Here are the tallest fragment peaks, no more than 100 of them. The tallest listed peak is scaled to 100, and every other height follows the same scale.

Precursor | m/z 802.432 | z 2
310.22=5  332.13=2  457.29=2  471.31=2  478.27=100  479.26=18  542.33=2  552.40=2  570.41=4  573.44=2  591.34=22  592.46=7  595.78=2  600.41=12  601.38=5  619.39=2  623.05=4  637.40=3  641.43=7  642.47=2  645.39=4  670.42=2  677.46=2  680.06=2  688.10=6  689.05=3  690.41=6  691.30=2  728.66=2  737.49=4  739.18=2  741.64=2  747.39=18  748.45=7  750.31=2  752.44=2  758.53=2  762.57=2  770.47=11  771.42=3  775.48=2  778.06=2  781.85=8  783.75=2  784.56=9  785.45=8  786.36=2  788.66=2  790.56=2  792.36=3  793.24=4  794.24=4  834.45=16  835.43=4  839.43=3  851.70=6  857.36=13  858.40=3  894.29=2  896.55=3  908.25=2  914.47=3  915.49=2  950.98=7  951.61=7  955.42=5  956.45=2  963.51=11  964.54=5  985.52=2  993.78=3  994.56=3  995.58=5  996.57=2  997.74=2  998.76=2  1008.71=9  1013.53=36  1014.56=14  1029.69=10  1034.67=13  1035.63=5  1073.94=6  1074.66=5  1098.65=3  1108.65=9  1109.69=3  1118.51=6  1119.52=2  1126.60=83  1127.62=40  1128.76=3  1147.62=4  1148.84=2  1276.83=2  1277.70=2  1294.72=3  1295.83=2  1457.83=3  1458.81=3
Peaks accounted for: y_4 = 478.27 | y_5 = 591.34 | y_6 = 690.41 | y_7 = 747.39 | y_8 = 834.45 | y_9 = 963.51 | y_10 = 1034.67 | y_11 = 1147.62 | b_4 = 457.29 | b_5 = 570.41 | b_6 = 641.43 | b_7 = 770.47 | b_8 = 857.36 | b_9 = 914.47 | b_10 = 1013.53 | b_11 = 1126.60 | b_13 = 1294.72 | y_5-H2O = 573.44 | b_8-H2O = 839.43 | b_10-H2O = 995.58 | b_11-H2O = 1108.65 | a_10 = 985.52 | a_11 = 1098.65 | y_4 isotope = 479.26 | y_5 isotope = 592.46 | b_6 isotope = 642.47 | y_6 isotope = 691.30 | y_7 isotope = 748.45 | b_7 isotope = 771.42 | y_8 isotope = 835.43 | b_8 isotope = 858.40 | b_9 isotope = 915.49 | y_9 isotope = 964.54 | b_10-H2O isotope = 996.57 | b_10 isotope = 1014.56 | y_10 isotope = 1035.63 | b_11-H2O isotope = 1109.69 | b_11 isotope = 1127.62 | b_13 isotope = 1295.83
Possible sequences:
1. EVVELAESGVIPAYK (99%)
Modifications: none
Chemical formula: C73H118N16O24
Monoisotopic mass: 1602.8505 Da
Share of listed intensity explained: 69%
Cleavages seen: 9 of 14
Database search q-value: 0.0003
Measured neutral mass: 1602.849 Da
Stretches of unproven order: E1-E4, P12-A13, Y14-K15

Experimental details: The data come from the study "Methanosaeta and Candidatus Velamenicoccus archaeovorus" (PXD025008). Recorded for this sample: run type: fraction series; organism: Methanosaeta and Candidatus Velamenicoccus archaeovorus (enrichment culture); material: cells; medium: methanogenic medium with limonene as carbon source; fraction: gel slice 10. Proteolysis was carried out with trypsin. Peptides were fragmented with CID and the spectra were recorded on LTQ Orbitrap Velos. Fragment m/z values are accurate only to about 0.5.